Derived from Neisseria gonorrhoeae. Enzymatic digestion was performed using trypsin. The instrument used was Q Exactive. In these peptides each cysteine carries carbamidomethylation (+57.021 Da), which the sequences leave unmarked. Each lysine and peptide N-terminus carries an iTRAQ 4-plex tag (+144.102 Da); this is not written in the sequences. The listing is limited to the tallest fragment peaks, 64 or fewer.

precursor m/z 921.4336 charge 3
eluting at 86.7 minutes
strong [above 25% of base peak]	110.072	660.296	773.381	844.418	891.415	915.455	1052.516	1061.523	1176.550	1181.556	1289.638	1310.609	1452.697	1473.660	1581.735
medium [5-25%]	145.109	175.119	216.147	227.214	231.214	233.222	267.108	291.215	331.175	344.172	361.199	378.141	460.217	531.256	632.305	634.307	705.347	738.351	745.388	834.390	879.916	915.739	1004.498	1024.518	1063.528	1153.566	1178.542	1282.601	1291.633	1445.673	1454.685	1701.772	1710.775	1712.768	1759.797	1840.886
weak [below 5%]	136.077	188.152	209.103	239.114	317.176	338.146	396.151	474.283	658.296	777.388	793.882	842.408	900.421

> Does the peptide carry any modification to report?
No modifications to list.

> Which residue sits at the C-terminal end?
Arginine (R).

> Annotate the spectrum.
imm H at 110.07, imm Y at 136.08, cleaved tag at 145.11, y1 at 175.12, a1 at 188.15, int AH at 209.10, b1 at 216.15, int HE-CO at 239.11, int HE at 267.11, b2 at 331.18, int AHE at 338.15, y2-NH3 at 344.17, y2 at 361.20, int HEE-H2O at 378.14, int HEE at 396.15, b3 at 460.22, y3 at 474.28, b4 at 531.26, a5 at 632.31, y4 at 634.31, b5 at 660.30, y5 at 705.35, a6 at 745.39, b6 at 773.38, b13 2+ at 793.88, y6 at 834.39, b7 at 844.42, y7 at 891.42, b8 at 915.46, y8 at 1004.50, a9 at 1024.52, b9 at 1052.52, y9 at 1061.52, a10 at 1153.57, y10 at 1176.55, b10 at 1181.56, a11 at 1282.60, y11 at 1289.64, b11 at 1310.61, a12 at 1445.67, y12 at 1452.70, b12 at 1473.66, y13 at 1581.74, b14 at 1701.77, y14 at 1710.78

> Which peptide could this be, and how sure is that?
ADEAELAAHEEYLDGLGEACIWR, 99%